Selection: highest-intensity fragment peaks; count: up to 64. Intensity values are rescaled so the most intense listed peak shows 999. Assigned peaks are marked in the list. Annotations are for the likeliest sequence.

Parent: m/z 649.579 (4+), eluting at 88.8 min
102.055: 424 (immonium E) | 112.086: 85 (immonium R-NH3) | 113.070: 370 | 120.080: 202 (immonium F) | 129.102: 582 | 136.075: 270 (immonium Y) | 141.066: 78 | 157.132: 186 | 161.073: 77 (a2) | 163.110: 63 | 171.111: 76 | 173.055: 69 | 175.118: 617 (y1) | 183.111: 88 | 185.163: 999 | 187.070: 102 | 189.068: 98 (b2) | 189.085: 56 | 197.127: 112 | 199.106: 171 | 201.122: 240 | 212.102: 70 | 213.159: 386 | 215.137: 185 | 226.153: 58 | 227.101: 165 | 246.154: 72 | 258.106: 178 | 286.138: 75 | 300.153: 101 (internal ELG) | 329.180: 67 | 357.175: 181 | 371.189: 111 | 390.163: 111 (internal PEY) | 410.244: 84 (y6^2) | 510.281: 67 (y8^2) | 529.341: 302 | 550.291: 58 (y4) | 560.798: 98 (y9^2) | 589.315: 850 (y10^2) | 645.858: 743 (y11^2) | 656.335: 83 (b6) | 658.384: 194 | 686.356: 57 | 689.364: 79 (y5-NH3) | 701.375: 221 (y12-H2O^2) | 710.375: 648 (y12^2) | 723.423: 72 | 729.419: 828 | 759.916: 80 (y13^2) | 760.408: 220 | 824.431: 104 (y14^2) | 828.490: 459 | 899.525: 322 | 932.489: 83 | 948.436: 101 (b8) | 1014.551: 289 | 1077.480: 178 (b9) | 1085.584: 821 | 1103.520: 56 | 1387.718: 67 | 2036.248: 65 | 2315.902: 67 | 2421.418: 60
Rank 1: GMLKPEYEEVELGTAEIREVFR (99%)
Elemental formula: C115H183N29O37S | Monoisotopic mass: 2594.3050 Da | Matched intensity: 38% | From protein: Translation initiation factor IF-2 (infB, Q8CJQ8) | Location: 928-949 | Species: Streptomyces coelicolor | Order not shown by the fragments: G1-M2, L3-E6, Y7-E8, A15-E16, I17-R18, E19-F21
Probably mixed in: VIADAVAEGLIAR (2+), giving b2 213.16, y2 246.15, y5 529.34, y6 658.38, y7 729.42, y8 828.49, y9 899.53, y10 1014.55, y11 1085.58

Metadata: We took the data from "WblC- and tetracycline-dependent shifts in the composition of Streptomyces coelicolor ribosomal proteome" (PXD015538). Sample organism: Streptomyces coelicolor A3(2). The study tests whether the antibiotic-responsive transcription factor WblC (WhiB7) changes the protein composition of ribosomes during tetracycline stress in Streptomyces coelicolor. 70S ribosome fractions from untreated wild type, tetracycline-treated wild type and tetracycline-treated ΔwblC cells were compared by label-free quantitative proteomics. The sample: strain: A3(2); material: 70S ribosome fraction; genotype: wild type; treatment: untreated. Digestion protease: trypsin. Spectra were acquired by HCD fragmentation; the instrument was Q Exactive.